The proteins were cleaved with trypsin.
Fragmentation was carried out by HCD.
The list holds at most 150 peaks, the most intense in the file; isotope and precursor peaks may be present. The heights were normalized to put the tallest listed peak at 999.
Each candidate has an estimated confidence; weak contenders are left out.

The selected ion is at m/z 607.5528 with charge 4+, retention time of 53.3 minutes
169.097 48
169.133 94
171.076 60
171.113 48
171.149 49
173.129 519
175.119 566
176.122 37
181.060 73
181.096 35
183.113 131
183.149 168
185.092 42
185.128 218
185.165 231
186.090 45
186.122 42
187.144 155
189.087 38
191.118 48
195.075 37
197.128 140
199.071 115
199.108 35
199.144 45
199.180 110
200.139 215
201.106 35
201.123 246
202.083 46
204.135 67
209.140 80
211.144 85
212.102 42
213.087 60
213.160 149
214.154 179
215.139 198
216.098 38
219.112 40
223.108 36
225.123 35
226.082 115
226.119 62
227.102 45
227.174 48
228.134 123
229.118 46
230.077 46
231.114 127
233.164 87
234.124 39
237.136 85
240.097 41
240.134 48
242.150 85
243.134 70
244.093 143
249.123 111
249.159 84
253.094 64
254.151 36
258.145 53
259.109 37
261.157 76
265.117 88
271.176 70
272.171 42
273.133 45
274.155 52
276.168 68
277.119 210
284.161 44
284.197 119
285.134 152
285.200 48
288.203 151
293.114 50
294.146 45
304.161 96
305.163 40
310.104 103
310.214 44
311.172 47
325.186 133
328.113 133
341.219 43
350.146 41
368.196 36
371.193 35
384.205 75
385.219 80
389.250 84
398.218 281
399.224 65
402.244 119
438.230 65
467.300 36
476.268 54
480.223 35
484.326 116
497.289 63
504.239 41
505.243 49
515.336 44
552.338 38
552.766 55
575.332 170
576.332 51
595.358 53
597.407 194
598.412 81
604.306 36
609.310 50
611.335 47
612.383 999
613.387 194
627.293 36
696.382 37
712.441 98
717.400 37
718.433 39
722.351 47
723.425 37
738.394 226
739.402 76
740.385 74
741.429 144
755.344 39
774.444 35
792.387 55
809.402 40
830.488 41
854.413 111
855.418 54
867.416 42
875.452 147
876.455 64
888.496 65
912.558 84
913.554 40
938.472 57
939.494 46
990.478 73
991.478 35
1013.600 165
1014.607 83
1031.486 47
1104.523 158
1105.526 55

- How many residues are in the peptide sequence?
  Number of residues: 19.

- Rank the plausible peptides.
  IFHVNENIENINDHYWTLR - almost certain

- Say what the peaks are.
  y1 (175.119); y1 iso1 (176.122); y3-18^2 (186.122); a2 (233.164); b2 (261.157); y2-17 (271.176); y2 (288.203); int. FHV (384.205); y3 (389.250); b3 (398.218); b3 iso1 (399.224); y6^2 (438.230); int. HVNE (480.223); b4 (497.289); y8^2 (552.766); y4 (575.332); y4 iso1 (576.332); y9^2 (609.310); b5 (611.335); y5 (738.394); y5 iso1 (739.402); b7 (854.413); b7 iso1 (855.418); y6 (875.452); y6 iso1 (876.455); y7 (990.478); y7 iso1 (991.478); y8 (1104.523); y8 iso1 (1105.526)

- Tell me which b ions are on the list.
  b2, b3, b4, b5 and b7.

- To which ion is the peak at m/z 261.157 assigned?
  m/z 261.157 is labelled b2, which refers to the first 2 residues (IF), charge 1+.

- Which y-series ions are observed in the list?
  y1, y2, y3, y4, y5, y6, y7, y8 and y9.

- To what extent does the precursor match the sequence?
  That is an error of +2.2 ppm, since the calculated m/z is 607.5515.